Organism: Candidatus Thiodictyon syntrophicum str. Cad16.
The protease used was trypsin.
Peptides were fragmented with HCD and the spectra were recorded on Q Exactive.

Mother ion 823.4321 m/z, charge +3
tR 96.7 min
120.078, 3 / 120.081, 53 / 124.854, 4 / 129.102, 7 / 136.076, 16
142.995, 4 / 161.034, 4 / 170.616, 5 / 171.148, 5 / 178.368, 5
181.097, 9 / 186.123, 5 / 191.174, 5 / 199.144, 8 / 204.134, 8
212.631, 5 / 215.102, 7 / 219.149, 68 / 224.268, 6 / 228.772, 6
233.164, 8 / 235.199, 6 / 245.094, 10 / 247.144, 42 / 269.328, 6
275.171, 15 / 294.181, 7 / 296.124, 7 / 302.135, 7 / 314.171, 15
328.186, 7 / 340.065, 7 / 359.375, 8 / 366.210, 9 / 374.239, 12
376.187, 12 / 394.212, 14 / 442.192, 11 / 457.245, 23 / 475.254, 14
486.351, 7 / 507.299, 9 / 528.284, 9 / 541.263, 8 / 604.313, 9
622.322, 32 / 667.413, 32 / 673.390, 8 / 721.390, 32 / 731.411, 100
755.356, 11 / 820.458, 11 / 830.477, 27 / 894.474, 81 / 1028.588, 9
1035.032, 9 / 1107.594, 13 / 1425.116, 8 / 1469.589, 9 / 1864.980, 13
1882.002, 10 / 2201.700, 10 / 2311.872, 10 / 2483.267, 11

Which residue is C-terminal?
Residue: lysine (K).

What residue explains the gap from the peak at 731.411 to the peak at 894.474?
Delta = 163.063; match: tyrosine (Y) (residue mass 163.063).

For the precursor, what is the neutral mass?
It is 2467.274 Da, since (m/z − 1.00728) × 3 gives that value.

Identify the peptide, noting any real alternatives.
1) FVFLDVVVDPTENVYPM[Oxidation]IVAGK (confidence 0.99)

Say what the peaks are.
{"imm F": 120.081, "y(1)-H2O": 129.102, "imm Y": 136.076, "internal VV-CO": 171.148, "y(2)-H2O": 186.123, "internal VV": 199.144, "y(2)": 204.134, "internal DV": 215.102, "a(2)": 219.149, "internal PM[Oxidation]": 245.094, "b(2)": 247.144, "y(3)": 275.171, "internal DVV": 314.171, "internal LDV": 328.186, "y(7)++": 366.210, "y(4)": 374.239, "internal FLD": 376.187, "b(3)": 394.212, "internal PTEN": 442.192, "internal PM[Oxidation]IV": 457.245, "internal VFLD": 475.254, "b(4)": 507.299, "internal PM[Oxidation]IVA": 528.284, "internal PTENV": 541.263, "b(5)-H2O": 604.313, "b(5)": 622.322, "y(7)-CH4SO": 667.413, "b(6)": 721.390, "y(7)": 731.411, "b(7)": 820.458, "y(8)-CH4SO": 830.477, "y(8)": 894.474, "y(10)": 1107.594}

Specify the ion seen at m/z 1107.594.
What appears at m/z 1107.594 is y(10), namely the last 10 residues (NVYPMIVAGK), charge 1+.